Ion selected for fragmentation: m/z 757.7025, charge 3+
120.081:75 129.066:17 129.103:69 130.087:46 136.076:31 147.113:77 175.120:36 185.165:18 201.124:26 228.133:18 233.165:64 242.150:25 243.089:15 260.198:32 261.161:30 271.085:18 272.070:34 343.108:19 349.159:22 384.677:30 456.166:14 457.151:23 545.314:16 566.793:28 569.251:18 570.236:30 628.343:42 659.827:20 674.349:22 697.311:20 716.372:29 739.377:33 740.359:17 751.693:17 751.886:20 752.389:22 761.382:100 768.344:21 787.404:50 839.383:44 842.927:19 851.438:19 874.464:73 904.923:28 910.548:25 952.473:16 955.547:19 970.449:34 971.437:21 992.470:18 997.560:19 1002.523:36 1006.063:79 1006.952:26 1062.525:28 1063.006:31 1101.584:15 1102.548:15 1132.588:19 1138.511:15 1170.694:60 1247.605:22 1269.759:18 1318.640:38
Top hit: [Gln->pyro-Glu]-QC[Carbamidomethyl]ANLQAAIADAEQRGEMALK (confidence 99%)
Modified residues: cyclisation to pyroglutamate on the N-terminus and carbamidomethylation on C2
Chemical formula: C93H155N29O33S2
Error: +3.2 ppm
Explained intensity: 33%
Cleavages seen: 12 of 20
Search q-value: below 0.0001
Neutral mass: 2270.086 Da
Residues the ladder does not order: Q1-C2, A12-A19
Identified fragments: 129.103 [y1-H2O], 130.087 [y1-NH3], 147.113 [y1], 260.198 [y2], 272.070 [b2], 343.108 [b3], 457.151 [b4], 566.793 [y10 2+], 570.236 [b5], 659.827 [y12 2+], 716.372 [y13 2+], 751.693 [precursor-H2O 3+], 751.886 [y14 2+], 752.389 [y14 2+ isotope], 787.404 [y15 2+], 842.927 [y16-NH3 2+], 851.438 [y16 2+], 1063.006 [b20 2+], 1132.588 [y10], 1247.605 [y11], 1318.640 [y12]

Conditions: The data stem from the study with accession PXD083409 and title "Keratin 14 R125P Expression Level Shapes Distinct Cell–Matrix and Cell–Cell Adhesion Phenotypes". The biological material was derived from Homo sapiens. The sample: material: integrin adhesion complexes from keratinocytes; time: 72 h culture; extract: DTBP-crosslinked integrin adhesion complex isolation, in-gel trypsin digestion. Proteins were proteolysed with trypsin. Instrument used: Q Exactive HF.